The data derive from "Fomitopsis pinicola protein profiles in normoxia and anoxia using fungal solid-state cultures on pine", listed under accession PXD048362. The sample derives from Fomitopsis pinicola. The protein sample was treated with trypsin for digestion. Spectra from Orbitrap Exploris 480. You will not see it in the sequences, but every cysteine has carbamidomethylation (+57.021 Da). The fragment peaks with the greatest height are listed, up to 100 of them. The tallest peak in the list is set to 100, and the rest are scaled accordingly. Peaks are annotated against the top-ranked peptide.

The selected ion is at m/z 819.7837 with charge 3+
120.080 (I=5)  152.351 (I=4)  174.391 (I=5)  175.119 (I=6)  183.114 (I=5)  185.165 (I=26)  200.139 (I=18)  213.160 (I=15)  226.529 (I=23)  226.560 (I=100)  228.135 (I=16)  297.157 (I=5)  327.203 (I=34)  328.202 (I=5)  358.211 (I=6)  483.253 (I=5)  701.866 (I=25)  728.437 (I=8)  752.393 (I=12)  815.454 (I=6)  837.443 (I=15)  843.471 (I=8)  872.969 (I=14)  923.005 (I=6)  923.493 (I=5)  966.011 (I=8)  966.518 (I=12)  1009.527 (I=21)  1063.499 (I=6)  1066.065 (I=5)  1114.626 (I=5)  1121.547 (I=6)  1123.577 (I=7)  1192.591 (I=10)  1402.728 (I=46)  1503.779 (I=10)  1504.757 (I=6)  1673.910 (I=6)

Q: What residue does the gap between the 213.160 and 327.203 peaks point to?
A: Spacing 114.043 -> asparagine (N), residue mass 114.043.

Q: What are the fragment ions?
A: y(4) 358.21, y(7) 728.44, y(8) 843.47, y(10) 1121.55, y(11) 1192.59, y(13) 1402.73, y(13)^2 701.87, y(14) 1503.78, y(14)^2 752.39, y(16) 1673.91, y(16)^2 837.44, y(17)^2 872.97, y(19)^2 966.01, y(20)^2 1009.53, y(21)^2 1066.07, b(2) 213.16, b(3) 327.20, a(2) 185.17, int(IN-CO) 200.14, int(IN) 228.14, y(19)^2 13C 966.52

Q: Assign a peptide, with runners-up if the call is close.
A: VINISSVAGLTPIAYDDRLTGGPK (99%)

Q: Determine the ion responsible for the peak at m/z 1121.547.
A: The ion y(10) accounts for m/z 1121.547: the last 10 residues (YDDRLTGGPK), charge 1+.

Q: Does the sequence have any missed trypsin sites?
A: Missed cleavages: 1; C-terminal to R18.

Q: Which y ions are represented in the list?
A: y4, y7, y8, y10, y11, y13, y14, y16, y17, y19, y20 and y21.

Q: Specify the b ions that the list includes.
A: b2 and b3.